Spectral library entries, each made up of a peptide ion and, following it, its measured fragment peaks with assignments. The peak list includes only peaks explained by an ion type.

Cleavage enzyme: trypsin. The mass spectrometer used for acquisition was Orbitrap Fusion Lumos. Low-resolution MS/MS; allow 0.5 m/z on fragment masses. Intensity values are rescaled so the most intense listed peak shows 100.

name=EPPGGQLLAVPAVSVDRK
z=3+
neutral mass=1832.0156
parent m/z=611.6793
|m/z|rel_int %|Annotation|
|---:|---:|---:|
|209.13|17|b2-H2O|
|227.01|7|b2|
|283.60|5|b6²⁺|
|303.18|10|y2|
|340.26|16|b7²⁺|
|418.20|6|y3|
|436.31|50|y8²⁺|
|485.73|5|y9²⁺|
|517.41|5|y4|
|548.20|12|b6-H2O|
|604.38|30|y5|
|661.34|17|b7-H2O|
|679.26|8|b7|
|703.40|23|y6|
|774.41|21|y7|
|792.32|8|b8|
|804.00|19|y16²⁺|
|863.40|15|b9|
|871.46|100|y8|
|872.36|13|y8 iso1|
Chance of being right: 99%

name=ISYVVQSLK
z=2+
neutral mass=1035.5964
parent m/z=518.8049
|m/z|rel_int %|Annotation|
|---:|---:|---:|
|129.13|14|y1-H2O|
|136.05|100|imm. Y|
|147.18|14|y1|
|173.17|52|a2|
|183.20|11|b2-H2O|
|201.12|45|b2|
|260.21|8|y2|
|346.14|19|b3-H2O|
|347.24|37|y3|
|364.19|7|b3|
|435.30|7|a4|
|457.26|15|y4-H2O|
|458.24|18|y4-NH3|
|463.35|6|b4|
|475.28|32|y4|
|556.16|5|y5-H2O|
|574.29|96|y5|
|673.37|67|y6|
|690.29|9|b6|
|836.44|95|y7|
|923.44|95|y8|
Chance of being right: 99%

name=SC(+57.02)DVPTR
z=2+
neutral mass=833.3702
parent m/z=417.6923
|m/z|rel_int %|Annotation|
|---:|---:|---:|
|157.07|10|y1-H2O|
|175.13|31|y1|
|220.03|17|a2|
|248.10|24|b2|
|258.10|6|y2-H2O|
|259.18|8|y2-NH3|
|276.19|33|y2|
|356.23|37|y3-NH3|
|363.15|30|b3|
|365.21|8|y6-H2O²⁺|
|373.24|92|y3|
|434.20|4|a4|
|472.27|78|y4|
|587.28|100|y5|
|588.16|6|y5 iso1|
|747.42|5|y6|
Chance of being right: 99%

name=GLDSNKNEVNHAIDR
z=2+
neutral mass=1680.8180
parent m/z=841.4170
|m/z|rel_int %|Annotation|
|---:|---:|---:|
|110.17|20|imm. H|
|143.09|55|a2|
|171.07|32|b2|
|175.12|82|y1|
|286.11|28|b3|
|290.15|30|y2|
|373.19|15|b4|
|403.16|35|y3|
|474.26|58|y4|
|477.24|33|y8²⁺|
|598.27|41|b6-NH3|
|611.34|63|y5|
|655.43|20|y11²⁺|
|698.79|40|y12²⁺|
|701.39|34|a7|
|725.39|85|y6|
|824.41|93|y7|
|832.85|100|parent-H2O²⁺|
|953.45|28|y8|
Chance of being right: 99%

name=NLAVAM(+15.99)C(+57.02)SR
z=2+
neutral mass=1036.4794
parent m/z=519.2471
|m/z|rel_int %|Annotation|
|---:|---:|---:|
|200.19|100|a2|
|228.23|50|b2|
|244.13|9|y2-H2O|
|262.22|26|y2|
|282.19|15|b3-NH3|
|299.15|49|b3|
|398.26|9|b4|
|640.22|67|y5|
|739.28|52|y6|
|810.33|62|y7|
Chance of being right: 99%